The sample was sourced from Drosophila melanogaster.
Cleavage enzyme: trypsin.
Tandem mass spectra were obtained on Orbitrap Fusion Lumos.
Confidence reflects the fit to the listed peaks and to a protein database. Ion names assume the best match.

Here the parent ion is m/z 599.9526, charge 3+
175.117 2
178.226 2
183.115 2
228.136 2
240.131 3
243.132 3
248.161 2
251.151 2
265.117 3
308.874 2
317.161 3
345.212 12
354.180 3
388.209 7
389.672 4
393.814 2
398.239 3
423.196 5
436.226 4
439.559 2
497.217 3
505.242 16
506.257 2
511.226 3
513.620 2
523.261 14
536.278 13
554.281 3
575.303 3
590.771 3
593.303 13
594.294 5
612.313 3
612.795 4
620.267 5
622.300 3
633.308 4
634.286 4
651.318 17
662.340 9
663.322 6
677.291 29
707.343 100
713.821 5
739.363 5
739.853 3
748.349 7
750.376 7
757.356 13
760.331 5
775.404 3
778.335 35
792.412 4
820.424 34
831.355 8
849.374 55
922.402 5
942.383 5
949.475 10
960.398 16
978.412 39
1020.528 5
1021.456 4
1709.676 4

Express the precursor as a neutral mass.
1796.836 Da, from (m/z − 1.00728) × 3.

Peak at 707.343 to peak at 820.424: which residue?
The peaks are 113.081 apart, matching leucine or isoleucine (L/I) with residue mass 113.084.

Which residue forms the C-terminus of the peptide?
K (lysine).

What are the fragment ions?
248.16 [y2] | 345.21 [y3] | 505.24 [y4] | 620.27 [y5] | 677.29 [y6] | 778.34 [y7] | 389.67 [y7++] | 849.37 [y8] | 978.41 [y9] | 251.15 [b2] | 423.20 [b4] | 536.28 [b5] | 593.30 [b6] | 707.34 [b7] | 354.18 [b7++] | 820.42 [b8] | 949.48 [b9] | 760.33 [y7-H2O] | 831.36 [y8-H2O] | 960.40 [y9-H2O] | 243.13 [internal IE] | 398.24 [internal LGNI]

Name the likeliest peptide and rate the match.
1. HLGDLGNIEATGDC(cam)PTK (confidence 99%)

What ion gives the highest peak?
Ion: b7. m/z: 707.343. Corresponds to the first 7 residues (HLGDLGN), charge 1+.

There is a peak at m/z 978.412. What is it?
m/z 978.412 = y9; the last 9 residues (EATGDCPTK), charge 1+.

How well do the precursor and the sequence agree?
The expected m/z is 599.9527, making the error -0.2 ppm.

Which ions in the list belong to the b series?
b2, b4, b5, b6, b7, b8 and b9.